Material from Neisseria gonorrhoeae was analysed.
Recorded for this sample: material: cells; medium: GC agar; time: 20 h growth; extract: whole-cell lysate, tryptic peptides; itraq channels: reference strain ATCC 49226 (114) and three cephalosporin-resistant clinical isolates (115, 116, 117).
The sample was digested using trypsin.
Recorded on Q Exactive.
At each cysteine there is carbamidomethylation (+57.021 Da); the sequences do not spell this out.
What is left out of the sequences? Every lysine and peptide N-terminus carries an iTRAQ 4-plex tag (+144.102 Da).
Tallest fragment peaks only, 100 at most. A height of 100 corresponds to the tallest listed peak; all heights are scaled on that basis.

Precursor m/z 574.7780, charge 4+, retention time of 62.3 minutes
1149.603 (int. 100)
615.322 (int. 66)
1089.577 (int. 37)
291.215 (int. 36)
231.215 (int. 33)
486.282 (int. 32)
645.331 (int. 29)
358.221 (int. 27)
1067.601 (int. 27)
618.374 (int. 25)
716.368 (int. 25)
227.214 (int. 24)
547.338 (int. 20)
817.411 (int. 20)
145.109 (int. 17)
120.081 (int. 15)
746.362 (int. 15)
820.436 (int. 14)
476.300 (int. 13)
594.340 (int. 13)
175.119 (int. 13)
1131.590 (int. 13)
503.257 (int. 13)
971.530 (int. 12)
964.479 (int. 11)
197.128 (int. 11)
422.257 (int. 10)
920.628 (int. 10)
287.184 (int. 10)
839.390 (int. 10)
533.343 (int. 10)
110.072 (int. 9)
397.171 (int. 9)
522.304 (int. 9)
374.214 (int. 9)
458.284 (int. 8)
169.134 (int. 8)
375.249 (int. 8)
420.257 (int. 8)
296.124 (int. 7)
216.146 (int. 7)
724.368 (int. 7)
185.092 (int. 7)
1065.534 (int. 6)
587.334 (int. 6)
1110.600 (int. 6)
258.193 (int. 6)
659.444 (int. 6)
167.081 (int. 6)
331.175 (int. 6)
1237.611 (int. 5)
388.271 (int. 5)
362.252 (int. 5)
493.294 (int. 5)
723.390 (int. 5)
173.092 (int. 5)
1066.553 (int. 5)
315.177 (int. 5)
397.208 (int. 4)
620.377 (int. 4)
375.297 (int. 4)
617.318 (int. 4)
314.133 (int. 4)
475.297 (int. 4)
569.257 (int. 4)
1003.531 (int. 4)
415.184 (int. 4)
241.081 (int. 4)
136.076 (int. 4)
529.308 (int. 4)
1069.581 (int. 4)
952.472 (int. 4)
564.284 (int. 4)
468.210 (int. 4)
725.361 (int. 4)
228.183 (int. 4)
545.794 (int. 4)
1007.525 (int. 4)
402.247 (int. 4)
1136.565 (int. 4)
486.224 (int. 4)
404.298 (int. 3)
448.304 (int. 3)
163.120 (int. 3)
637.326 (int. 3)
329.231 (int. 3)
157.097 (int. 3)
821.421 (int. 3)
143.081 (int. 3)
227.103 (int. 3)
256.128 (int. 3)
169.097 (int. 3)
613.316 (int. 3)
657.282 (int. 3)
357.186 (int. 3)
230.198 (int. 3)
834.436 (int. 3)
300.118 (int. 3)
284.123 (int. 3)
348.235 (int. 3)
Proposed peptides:
  AAAQEMPSETATFTAAAEQAR	99%
Theoretical neutral mass: 2295.0923 Da; Share of listed intensity explained: 34%; Cleavages seen: 16 of 20; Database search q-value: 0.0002; From protein: Ribonuclease E (rne, A0AB74EBY0); Organism: Neisseria gonorrhoeae; Observed mass: 2295.083 Da; Stretches of unproven order: P7-E9, Q19-A20
Assigned peaks: 615.322: b5, 486.282: b4, 645.331: y6, 358.221: b3, 716.368: y7, 817.411: y8, 145.109: whole tag, 120.081: immonium F, 746.362: b6, 175.119: y1, 503.257: y4, 964.479: y9, 287.184: b2, 374.214: y3, 458.284: a4, 296.124: internal PSE-H2O, 216.146: b1, 1065.534: y10, 1237.611: y12, 314.133: internal PSE, 415.184: internal PSET, 1136.565: y11, 357.186: y3-NH3